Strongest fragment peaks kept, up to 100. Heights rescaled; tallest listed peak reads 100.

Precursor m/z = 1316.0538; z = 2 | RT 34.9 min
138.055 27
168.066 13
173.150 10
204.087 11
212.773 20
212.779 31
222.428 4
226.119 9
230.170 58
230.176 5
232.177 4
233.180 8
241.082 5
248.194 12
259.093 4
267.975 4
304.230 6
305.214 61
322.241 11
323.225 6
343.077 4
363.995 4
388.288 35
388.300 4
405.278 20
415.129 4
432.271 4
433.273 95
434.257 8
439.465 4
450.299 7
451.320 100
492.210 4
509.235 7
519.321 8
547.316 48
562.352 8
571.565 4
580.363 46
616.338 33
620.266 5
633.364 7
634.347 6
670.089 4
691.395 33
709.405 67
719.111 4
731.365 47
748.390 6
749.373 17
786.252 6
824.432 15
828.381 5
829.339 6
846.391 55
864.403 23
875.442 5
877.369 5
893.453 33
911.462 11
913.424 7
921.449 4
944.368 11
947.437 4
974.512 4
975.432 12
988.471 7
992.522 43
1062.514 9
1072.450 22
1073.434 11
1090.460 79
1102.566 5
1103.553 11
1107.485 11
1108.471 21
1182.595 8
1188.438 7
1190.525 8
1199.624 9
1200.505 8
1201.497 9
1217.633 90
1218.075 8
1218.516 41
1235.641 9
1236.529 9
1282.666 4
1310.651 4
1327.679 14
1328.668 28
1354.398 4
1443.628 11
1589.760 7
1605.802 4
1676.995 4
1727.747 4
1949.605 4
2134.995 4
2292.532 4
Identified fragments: 451.320 [y1], 580.363 [y2], 709.405 [y3], 824.432 [y4], 433.273 [b1], 547.316 [b2], 829.339 [b4], 944.368 [b5], 1188.438 [b7], 562.352 [y2-H2O], 691.395 [y3-H2O], 893.453 [y5-H3PO4], 992.522 [y6-H3PO4], 1217.633 [y8-H3PO4], 1589.760 [y11-H3PO4], 616.338 [b3-H3PO4], 731.365 [b4-H3PO4], 846.391 [b5-H3PO4], 975.432 [b6-H3PO4], 1090.460 [b7-H3PO4], 1218.516 [b8-H3PO4], 1443.628 [b10-H3PO4], 405.278 [a1], 519.321 [a2], 226.119 [int. QP], 241.082 [int. EE-H2O], 259.093 [int. EE], 305.214 [cleaved tag]
ID: (+304.21)-QNS(+79.97)DDEDQPQVS(+79.97)DEEK(+304.21)
Conf.: very high
Precursor mass error: +0.4 ppm; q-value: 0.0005; From protein: RNA polymerase-associated protein LEO1 (Leo1, Q5XJE5); Position in protein: 228-243; Species: Mus musculus; Measured neutral mass: 2630.093 Da

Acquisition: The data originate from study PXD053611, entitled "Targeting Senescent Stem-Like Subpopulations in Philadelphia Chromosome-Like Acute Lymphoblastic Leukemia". Sampled organism(s): Mus musculus. Sample conditions: run type: fraction series; material: leukemia cells from xenograft; health: CRLF2-rearranged Ph-like B-cell acute lymphoblastic leukemia; treatment: ruxolitinib in vivo; extract: TiO2 phosphopeptide enrichment; mixed channels: ruxolitinib 0, 3, 7, 28, 56 days in two xenograft models; fraction: 2. The peptides result from digestion with trypsin. Spectra were recorded on Q Exactive HF using HCD fragmentation.